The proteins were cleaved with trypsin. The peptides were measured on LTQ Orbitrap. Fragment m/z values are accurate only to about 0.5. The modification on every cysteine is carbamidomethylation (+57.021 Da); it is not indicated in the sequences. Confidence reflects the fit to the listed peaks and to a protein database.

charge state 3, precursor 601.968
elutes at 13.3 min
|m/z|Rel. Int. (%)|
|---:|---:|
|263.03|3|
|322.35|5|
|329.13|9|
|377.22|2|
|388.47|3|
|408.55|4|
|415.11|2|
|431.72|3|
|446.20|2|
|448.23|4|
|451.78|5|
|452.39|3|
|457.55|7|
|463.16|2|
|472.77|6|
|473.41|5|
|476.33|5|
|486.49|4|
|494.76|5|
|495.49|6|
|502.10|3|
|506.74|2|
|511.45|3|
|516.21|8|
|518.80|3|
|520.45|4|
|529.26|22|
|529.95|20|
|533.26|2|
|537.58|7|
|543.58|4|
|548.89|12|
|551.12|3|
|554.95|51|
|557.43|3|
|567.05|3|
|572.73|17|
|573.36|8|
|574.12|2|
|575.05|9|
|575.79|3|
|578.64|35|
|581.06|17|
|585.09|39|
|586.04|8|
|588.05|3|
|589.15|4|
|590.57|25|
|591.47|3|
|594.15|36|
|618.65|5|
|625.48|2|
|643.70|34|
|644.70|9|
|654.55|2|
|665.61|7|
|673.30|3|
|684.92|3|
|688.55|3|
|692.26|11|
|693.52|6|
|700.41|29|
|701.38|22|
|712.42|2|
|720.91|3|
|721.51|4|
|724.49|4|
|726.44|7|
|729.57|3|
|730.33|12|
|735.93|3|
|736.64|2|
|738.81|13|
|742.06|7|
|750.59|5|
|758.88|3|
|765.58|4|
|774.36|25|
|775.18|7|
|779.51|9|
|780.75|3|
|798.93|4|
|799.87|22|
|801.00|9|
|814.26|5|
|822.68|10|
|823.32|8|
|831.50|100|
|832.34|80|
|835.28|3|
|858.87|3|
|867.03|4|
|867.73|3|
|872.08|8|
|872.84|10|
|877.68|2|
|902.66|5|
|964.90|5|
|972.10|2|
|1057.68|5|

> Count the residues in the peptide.
A total of 16 residues.

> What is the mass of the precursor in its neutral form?
It comes to 1802.882 Da, via (m/z − 1.00728) × 3.

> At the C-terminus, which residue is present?
The residue is arginine (R).

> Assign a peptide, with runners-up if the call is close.
AADM(ox)NVELENEGKVLR
Estimated probability: 99%
Not ruled out: none

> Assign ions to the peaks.
y9^2+ (529.26) | y14^3+ (554.95) | y15^3+ (578.64) | y10^2+ (594.15) | y11^2+ (643.70) | y12^2+ or b13-18^2+ (700.41) | b7-17 (730.33) | y13^2+ (774.36) | y14^2+ (831.50) | y9 (1057.68)

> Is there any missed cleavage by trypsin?
Missed cleavages: 1; C-terminal to K13.

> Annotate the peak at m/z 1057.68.
m/z 1057.68 = y9; the last 9 residues (LENEGKVLR), charge 1+.